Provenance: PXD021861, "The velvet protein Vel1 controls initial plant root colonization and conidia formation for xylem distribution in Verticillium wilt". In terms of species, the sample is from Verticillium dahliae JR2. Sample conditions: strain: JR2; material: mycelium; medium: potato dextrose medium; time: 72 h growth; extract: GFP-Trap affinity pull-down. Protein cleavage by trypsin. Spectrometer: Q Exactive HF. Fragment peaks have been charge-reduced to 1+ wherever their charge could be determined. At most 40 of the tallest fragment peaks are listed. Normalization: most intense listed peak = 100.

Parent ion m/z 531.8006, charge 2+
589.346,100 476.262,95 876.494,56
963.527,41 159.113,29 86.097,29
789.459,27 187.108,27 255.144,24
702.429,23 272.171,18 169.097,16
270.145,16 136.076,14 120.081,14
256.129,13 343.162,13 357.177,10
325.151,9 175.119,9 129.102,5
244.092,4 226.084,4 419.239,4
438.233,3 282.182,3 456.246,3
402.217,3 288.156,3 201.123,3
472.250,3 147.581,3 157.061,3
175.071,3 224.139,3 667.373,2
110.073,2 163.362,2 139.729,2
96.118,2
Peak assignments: y1 +R = 175.119, y2 +P = 272.171, y3 +F = 419.239, y4 +G = 476.262, y5 +L = 589.346, y6 +I = 702.429, y7 +S = 789.459, y8 +S = 876.494, y9 +S = 963.527, b2 +VS = 187.108, y2-17 = 255.144, y3-17 = 402.217, b2-18 = 169.097, b3-18 = 256.129, b4-18 = 343.162, b5-18 = 456.246, a2 = 159.113, internal SS-18 = 157.061, internal SS = 175.071, internal SI = 201.123, internal SSI-18 = 270.145, internal SSI = 288.156, immonium L/I = 86.097, immonium F = 120.081
Best hit: VSSSILGFPR
Confidence: 0.99
Molecular formula: C48H79N13O14
Monoisotopic mass: 1061.5869 Da
Error: -0.3 ppm
Bond coverage: 9 of 9
Taxon: Verticillium dahliae
Measured neutral mass: 1061.587 Da